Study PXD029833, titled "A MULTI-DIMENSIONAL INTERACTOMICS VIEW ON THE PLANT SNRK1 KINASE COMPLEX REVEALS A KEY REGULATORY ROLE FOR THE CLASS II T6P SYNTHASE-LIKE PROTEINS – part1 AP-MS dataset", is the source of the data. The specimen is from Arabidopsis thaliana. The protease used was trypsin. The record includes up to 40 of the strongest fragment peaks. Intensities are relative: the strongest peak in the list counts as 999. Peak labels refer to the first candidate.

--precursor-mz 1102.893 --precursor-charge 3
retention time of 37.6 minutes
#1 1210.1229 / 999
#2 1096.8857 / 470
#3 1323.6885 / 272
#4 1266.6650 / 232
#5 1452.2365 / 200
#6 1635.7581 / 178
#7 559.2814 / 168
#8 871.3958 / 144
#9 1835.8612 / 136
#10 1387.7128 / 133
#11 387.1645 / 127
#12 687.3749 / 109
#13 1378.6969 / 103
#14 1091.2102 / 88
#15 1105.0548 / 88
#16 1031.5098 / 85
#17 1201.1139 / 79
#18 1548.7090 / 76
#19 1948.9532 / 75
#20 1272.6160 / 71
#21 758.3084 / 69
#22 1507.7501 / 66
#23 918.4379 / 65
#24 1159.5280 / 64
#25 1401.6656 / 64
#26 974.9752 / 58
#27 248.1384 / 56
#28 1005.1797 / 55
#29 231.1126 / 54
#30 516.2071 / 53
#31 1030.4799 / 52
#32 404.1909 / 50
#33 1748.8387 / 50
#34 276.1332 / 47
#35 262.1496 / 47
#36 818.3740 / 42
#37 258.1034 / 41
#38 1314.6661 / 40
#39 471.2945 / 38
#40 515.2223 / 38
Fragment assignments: 262.15 y_2 +SR, 559.28 y_5 +PAE, 687.37 y_6 +K, 1030.48 y_9 +NND, 1159.53 y_10 +E, 1272.62 y_11 +L, 1401.67 y_12 +E, 1548.71 y_13 +F, 1635.76 y_14 +S, 818.37 y_14^2, 1748.84 y_15 +L, 1835.86 y_16 +S, 918.44 y_16^2, 1948.95 y_17 +L, 974.98 y_17^2, 1105.05 y_19^2 +FL, 1210.12 y_21^2 +PL, 1266.67 y_22^2 +L, 1323.69 y_23^2 +N, 1387.71 y_24^2 +Q, 1452.24 y_25^2 +E, 276.13 b_2 +QF, 404.19 b_3 +Q, 1201.11 y_21-H2O^2, 1507.75 y_26-NH3^2, 387.16 b_3-NH3, 515.22 b_4-H2O, 516.21 b_4-NH3, 758.31 b_6-NH3, 871.40 b_7-NH3, 248.14 a_2, 1096.89 parent-H2O^3, 471.29 int LPLF
Putative peptide: QFQEQNLPLFLLSLSFELENNDKPAESR (confidence 99%)
Modified residues: none | Calculated monoisotopic mass: 3305.6568 Da | Intensity explained: 90% | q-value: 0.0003 | Observed mass: 3305.657 Da